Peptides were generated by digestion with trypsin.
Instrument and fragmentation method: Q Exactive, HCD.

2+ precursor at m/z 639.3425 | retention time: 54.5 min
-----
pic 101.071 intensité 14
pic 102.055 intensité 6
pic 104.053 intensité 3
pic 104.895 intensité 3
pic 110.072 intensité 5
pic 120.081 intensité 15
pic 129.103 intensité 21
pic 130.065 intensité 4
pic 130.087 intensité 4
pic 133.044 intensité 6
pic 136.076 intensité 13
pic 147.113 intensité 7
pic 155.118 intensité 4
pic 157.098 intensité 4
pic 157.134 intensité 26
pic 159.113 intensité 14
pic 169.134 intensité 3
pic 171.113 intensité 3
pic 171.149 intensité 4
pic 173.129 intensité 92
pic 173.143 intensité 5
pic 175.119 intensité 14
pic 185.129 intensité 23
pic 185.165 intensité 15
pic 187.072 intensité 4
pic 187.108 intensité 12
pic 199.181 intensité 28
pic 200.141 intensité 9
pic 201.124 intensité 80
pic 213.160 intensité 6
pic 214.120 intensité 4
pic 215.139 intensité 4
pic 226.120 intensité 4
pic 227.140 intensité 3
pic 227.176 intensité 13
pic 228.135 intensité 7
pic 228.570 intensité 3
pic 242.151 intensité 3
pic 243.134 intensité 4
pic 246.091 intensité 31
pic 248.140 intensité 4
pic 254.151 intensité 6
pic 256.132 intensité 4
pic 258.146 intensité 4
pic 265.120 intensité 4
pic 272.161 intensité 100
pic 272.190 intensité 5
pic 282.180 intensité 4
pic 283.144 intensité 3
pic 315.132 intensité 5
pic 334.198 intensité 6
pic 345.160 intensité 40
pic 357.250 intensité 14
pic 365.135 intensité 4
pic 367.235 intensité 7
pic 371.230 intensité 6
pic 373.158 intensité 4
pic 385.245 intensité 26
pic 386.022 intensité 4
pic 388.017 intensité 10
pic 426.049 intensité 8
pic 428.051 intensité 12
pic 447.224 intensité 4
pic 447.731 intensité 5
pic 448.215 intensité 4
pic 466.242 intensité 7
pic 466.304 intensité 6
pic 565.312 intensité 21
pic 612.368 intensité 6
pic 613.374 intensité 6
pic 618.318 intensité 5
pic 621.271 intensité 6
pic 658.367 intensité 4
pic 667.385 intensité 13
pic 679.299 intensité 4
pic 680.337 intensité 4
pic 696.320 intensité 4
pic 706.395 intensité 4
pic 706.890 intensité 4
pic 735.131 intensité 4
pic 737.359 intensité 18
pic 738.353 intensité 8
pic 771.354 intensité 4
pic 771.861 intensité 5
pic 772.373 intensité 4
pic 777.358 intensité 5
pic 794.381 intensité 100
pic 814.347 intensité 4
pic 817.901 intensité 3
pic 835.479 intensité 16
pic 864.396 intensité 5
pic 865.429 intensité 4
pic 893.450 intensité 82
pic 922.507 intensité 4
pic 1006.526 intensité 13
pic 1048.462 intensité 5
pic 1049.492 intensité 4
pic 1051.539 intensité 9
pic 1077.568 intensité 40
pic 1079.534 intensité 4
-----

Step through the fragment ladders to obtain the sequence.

For the precursor at m/z 639.3425 in charge state 2+, the neutral mass is 1276.670 Da.

y ladder as read from the C-terminus, with water plus a proton (19.018) as the base:
y1 175.119: +156.101 = R
y3 466.242: +291.123 = tentatively Q + Y, order unknown
y4 565.312: +99.070 = V
y5 680.337: +115.025 = D
y6 737.359: +57.022 = G
y7 794.381: +57.022 = G
y8 893.450: +99.069 = V
y9 1006.526: +113.076 = L/I
y10 1077.568: +71.042 = A
Between the last y ion and the whole peptide (MH+): 200.11 = tentatively L/I + S, or T + V, order unknown

Take a proton (1.007) as the start and read the b series from the N-terminus:
b2 201.124: +200.117 = tentatively L/I + S, or T + V, order unknown
b3 272.161: +71.037 = A
b4 385.245: +113.084 = L/I

Together the steps give [200.117 Da]ALVGGDV[291.123 Da]R, with each open stretch written as its mass. Read L as L or I.

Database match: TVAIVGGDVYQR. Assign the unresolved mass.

Gap 200.117 -> TV (200.116)
Gap 291.123 -> YQ (291.122)
The whole peptide comes to 1276.678 Da, against 1276.670 measured.

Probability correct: 0.90
Matched peaks:
* 175.12 = y1
* 466.24 = y3
* 565.31 = y4
* 680.34 = y5
* 737.36 = y6
* 794.38 = y7
* 893.45 = y8
* 447.22 = y8(2+)
* 1006.53 = y9
* 1077.57 = y10
* 201.12 = b2
* 272.16 = b3
* 385.25 = b4
* 777.36 = y7-17
* 254.15 = b3-18
* 367.24 = b4-18
* 466.30 = b5-18
* 173.13 = a2
* 357.25 = a4
* 129.10 = internal-VG-28
* 157.10 = internal-VG
* 157.13 = internal-AI-28
* 171.11 = internal-VA
* 185.13 = internal-AI
* 185.17 = internal-IV-28
* 213.16 = internal-IV
* 214.12 = internal-VGG
* 101.07 = imm(Q)
* 136.08 = imm(Y)